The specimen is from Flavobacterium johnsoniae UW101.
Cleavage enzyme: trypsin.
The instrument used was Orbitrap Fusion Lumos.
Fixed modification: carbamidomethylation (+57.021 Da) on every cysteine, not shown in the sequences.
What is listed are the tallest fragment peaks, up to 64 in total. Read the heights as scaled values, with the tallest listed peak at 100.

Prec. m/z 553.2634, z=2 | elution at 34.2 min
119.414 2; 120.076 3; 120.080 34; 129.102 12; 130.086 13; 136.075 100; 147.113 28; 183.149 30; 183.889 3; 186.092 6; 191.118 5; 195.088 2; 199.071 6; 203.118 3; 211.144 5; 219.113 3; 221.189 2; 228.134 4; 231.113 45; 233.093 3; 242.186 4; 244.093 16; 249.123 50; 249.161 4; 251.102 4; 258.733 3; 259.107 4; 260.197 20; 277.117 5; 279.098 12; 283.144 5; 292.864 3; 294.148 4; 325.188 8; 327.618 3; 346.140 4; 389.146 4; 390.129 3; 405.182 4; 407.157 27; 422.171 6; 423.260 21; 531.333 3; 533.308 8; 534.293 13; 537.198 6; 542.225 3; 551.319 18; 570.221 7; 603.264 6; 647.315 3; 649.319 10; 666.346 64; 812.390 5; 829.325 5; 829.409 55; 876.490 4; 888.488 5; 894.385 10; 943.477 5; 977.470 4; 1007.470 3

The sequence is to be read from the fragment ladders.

The precursor has m/z 553.2634 and charge 2+, which gives a neutral mass of 1104.512 Da.

y series, C-terminal residue first, counted from water plus a proton (19.018):
y1 147.113: +128.095 = K
y2 260.197: +113.084 = L/I
y3 423.260: +163.063 = Y
y4 551.319: +128.059 = Q
y5 666.346: +115.027 = D
y6 829.409: +163.063 = Y
What remains between the final y ion and the whole peptide (MH+)? 276.11 = perhaps E + F (order unknown)

Putting the steps together: {276.11}YDQYLK. This is not a full sequence. L is written for L/I.

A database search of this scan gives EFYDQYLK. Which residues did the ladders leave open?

- EF: calculated 276.111, observed 276.11
The peptide's calculated mass is 1104.513 Da.

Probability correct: 99%
Peak annotations: 147.113 (y1) | 260.197 (y2) | 423.260 (y3) | 551.319 (y4) | 666.346 (y5) | 829.409 (y6) | 277.117 (b2) | 129.102 (y1-H2O) | 130.086 (y1-NH3) | 242.186 (y2-H2O) | 533.308 (y4-H2O) | 534.293 (y4-NH3) | 649.319 (y5-NH3) | 812.390 (y6-NH3) | 259.107 (b2-H2O) | 422.171 (b3-H2O) | 537.198 (b4-H2O) | 249.123 (a2) | 244.093 (internal-DQ) | 251.102 (internal-YD-CO) | 279.098 (internal-YD) | 407.157 (internal-YDQ) | 570.221 (internal-YDQY) | 120.080 (immonium F) | 136.075 (immonium Y)